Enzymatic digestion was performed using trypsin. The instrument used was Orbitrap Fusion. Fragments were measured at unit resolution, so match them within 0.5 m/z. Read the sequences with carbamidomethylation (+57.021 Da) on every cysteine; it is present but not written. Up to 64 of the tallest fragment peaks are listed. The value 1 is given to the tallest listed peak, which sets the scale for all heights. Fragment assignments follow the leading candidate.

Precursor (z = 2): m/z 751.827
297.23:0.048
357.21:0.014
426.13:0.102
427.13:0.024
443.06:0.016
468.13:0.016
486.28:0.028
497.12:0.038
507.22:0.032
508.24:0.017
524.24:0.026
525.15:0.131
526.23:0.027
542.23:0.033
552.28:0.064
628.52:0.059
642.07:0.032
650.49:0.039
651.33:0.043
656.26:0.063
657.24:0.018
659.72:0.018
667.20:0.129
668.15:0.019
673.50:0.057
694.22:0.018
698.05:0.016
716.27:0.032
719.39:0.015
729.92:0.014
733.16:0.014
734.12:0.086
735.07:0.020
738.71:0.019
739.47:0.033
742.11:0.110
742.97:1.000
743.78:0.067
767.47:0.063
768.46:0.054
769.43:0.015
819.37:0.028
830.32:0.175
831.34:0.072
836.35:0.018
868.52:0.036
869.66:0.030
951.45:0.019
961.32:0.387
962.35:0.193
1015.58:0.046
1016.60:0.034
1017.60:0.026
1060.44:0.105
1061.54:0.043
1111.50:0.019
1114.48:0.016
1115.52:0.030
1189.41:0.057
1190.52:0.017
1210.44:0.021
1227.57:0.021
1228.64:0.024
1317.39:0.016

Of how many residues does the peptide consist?
The peptide is 12 residues long.

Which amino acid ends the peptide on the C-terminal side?
K = lysine.

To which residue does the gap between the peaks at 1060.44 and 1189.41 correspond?
The difference is 128.97, which corresponds to glutamate (E), residue mass 129.04.

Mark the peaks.
297.23	b3-NH3
426.13	b4-NH3
427.13	b4-NH3 iso1
524.24	b5-H2O
525.15	b5-NH3
526.23	b5-NH3 iso1
542.23	b5
552.28	y4
656.26	b6-NH3
657.24	b6-NH3 iso1
667.20	y5
668.15	y5 iso1
742.97	prec-H2O++
819.37	b7-NH3
830.32	y6
831.34	y6 iso1
836.35	b7
961.32	y7
962.35	y7 iso1
1060.44	y8
1061.54	y8 iso1
1189.41	y9
1190.52	y9 iso1
1210.44	b10-NH3
1227.57	b10

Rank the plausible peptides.
1. QGQEVMYDFEEK: 99%

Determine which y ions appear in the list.
y4, y5, y6, y7, y8 and y9.

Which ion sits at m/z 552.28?
The ion y4 gives the peak at m/z 552.28; it corresponds to the last 4 residues (FEEK), charge 1+.